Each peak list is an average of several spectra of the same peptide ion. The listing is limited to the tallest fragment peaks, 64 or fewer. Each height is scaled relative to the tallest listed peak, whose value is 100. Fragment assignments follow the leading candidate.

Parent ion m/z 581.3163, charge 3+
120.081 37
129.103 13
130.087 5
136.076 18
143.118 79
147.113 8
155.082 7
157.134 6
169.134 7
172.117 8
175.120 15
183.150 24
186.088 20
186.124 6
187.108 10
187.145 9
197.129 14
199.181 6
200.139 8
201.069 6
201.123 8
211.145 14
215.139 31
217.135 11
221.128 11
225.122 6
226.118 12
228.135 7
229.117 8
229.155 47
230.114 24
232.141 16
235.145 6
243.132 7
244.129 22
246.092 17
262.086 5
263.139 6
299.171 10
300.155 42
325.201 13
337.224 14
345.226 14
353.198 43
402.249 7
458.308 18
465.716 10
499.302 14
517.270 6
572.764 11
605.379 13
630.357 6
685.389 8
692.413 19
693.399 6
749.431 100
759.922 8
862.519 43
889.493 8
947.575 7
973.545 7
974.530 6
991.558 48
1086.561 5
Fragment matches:
mz,ion
120.081,imm F
175.120,y(1)
186.088,b(2)
345.226,y(3)
402.249,y(4)
499.302,y(5)
889.493,y(9)
Call: ANAVAAAAAAAGFSVPGVAR
Est. probability: 0.90
Mods: none; Chemical formula: C76H124N24O23; Monoisotopic mass: 1740.9271 Da; Share of listed intensity explained: 11%; Residues the ladder does not order: A1-N2, A3-A11, G12-V15, V18-A19

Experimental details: Sample: Escherichia coli. Fragmentation type: HCD.